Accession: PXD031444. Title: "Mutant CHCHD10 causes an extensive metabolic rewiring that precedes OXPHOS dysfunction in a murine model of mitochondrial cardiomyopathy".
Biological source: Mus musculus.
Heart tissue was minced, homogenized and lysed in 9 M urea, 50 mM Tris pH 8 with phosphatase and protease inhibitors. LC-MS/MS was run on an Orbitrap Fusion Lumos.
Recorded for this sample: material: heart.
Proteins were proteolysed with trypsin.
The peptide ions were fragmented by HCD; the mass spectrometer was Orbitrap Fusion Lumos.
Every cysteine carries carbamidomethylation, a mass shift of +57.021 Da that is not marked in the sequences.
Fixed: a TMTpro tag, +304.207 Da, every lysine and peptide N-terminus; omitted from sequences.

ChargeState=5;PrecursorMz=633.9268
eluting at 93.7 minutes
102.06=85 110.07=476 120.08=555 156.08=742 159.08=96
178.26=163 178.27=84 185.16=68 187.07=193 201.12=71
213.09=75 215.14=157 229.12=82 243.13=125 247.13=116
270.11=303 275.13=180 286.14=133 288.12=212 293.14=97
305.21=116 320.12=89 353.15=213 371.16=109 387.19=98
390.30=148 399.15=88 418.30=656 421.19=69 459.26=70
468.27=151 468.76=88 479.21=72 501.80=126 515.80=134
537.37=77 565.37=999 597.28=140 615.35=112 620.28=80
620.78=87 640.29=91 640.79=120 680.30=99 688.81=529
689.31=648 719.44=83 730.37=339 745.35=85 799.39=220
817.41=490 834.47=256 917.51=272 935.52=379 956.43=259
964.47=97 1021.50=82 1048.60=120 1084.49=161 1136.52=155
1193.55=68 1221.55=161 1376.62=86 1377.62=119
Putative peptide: IFPGDTILETGEVIPPMRDFPDQHH
Confidence: 0.99
Modifications: only the fixed ones | Formula: C137[13C]7H218N34[15N]2O42S | Mass error: +1.6 ppm | Explained intensity: 70% | Cleavages seen: 12 of 24 | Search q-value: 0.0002 | Source protein: NADH dehydrogenase [ubiquinone] 1 beta subcomplex subunit 6 (Ndufb6, Q3UIU2) | Position in protein: 104-128 | Residues the ladder does not order: P3-G4, L8-V13, P16-D22
Interpreted peaks:
mz,ion
102.06,immonium E
110.07,immonium H
120.08,immonium F
156.08,y1
159.08,int TG
187.07,int GE
201.12,int EV-CO
213.09,int PD
215.14,int TI
229.12,int EV
243.13,int LE
270.11,int PGD
275.13,y2-H2O
286.14,int GEV
288.12,int ETG
293.14,y2
305.21,whole tag
371.16,int PGDT
387.19,int GDTI
390.30,a1
418.30,b1
421.19,y3
537.37,a2
565.37,b2
597.28,int PPMRD
640.29,y10++
640.79,y10++ iso1
680.30,y11-NH3++
688.81,y11++
689.31,y11++ iso1
719.44,b4
745.35,y12++
834.47,b5
917.51,b6-H2O
935.52,b6
1048.60,b7
1376.62,y11
1377.62,y11 iso1